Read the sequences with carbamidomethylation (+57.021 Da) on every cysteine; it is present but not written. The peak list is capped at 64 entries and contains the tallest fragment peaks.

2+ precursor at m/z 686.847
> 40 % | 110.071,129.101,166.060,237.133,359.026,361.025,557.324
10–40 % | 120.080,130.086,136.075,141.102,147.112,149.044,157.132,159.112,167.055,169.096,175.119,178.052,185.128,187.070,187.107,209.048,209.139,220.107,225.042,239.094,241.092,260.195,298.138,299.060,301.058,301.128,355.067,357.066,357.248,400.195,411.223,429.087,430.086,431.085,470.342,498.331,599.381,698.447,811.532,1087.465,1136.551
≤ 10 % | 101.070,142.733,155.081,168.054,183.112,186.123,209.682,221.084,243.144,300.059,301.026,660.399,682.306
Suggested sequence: VHYTWEPAELK [very strong]
Elemental formula: C65H93N15O18
Bond coverage: 5 of 10
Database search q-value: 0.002
Source protein: UDP-glucose/GDP-mannose dehydrogenase family protein (NITMOv2_3370, A0A0K2GGL3)
Residues: 64-74
Protein's organism: Nitrospira moscoviensis
Peak annotations:
- y1, 147.112
- y2, 260.195
- y5, 557.324
- y9, 1136.551
- b2, 237.133
- b3, 400.195
- y1-H2O, 129.101
- y1-NH3, 130.086
- a2, 209.139
- int EPA, 298.138
- int PAEL, 411.223
- imm H, 110.071
- imm Y, 136.075

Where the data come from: The material is from Nitrospira moscoviensis. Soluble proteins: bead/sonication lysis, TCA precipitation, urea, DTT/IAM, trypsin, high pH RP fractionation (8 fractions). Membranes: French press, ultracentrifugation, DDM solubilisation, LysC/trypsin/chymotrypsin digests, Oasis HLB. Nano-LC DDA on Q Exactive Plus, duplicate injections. Sample conditions: run type: fraction series; strain: M-1; genome: NZ_CP011801.1; material: cells; medium: NOB mineral salts medium with nitrite; setting: membrane bioreactor, steady state; extract: soluble protein fraction, high pH reversed-phase fractionated; fraction: high pH fraction 4. The digest was prepared with trypsin.